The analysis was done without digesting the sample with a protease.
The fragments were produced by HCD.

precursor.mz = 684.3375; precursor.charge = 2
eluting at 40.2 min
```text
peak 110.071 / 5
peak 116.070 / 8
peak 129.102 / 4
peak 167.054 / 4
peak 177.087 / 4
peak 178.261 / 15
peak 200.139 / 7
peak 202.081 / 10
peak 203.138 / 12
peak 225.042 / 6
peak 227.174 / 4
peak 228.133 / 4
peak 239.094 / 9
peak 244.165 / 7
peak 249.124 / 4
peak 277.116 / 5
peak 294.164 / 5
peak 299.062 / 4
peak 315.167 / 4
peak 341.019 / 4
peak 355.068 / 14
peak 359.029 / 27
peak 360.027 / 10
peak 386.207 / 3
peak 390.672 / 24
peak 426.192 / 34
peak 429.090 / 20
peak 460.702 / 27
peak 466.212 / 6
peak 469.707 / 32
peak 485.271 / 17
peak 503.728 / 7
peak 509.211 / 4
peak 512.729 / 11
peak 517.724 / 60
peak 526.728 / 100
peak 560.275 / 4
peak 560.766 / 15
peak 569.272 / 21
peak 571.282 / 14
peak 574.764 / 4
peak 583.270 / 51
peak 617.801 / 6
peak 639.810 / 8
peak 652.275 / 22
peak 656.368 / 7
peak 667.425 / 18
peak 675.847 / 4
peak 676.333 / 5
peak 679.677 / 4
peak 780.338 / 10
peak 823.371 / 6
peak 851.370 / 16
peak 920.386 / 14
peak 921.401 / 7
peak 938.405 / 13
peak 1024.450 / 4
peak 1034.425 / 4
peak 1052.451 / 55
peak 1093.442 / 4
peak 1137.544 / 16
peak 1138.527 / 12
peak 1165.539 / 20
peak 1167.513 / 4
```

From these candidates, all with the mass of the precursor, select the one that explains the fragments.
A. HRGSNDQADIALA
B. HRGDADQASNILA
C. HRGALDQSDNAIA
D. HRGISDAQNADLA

B - HRGDADQASNILA.

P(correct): 0.99
Peak labels: 110.071: immonium H | 200.139: internal-NI-CO | 202.081: internal-SN | 203.138: y(2) | 227.174: internal-IL | 228.133: internal-NI | 294.164: b(2) | 315.167: internal-SNI | 390.672: b(7) 2+ | 426.192: b(8) 2+ | 460.702: b(9)-H2O 2+ | 466.212: b(4) | 469.707: b(9) 2+ | 517.724: b(10)-H2O 2+ | 526.728: b(10) 2+ | 574.764: b(11)-NH3 2+ | 583.270: b(11) 2+ | 639.810: b(12) 2+ | 652.275: b(6) | 780.338: b(7) | 851.370: b(8) | 920.386: b(9)-H2O | 938.405: b(9) | 1024.450: a(10) | 1034.425: b(10)-H2O | 1052.451: b(10) | 1137.544: a(11) | 1165.539: b(11)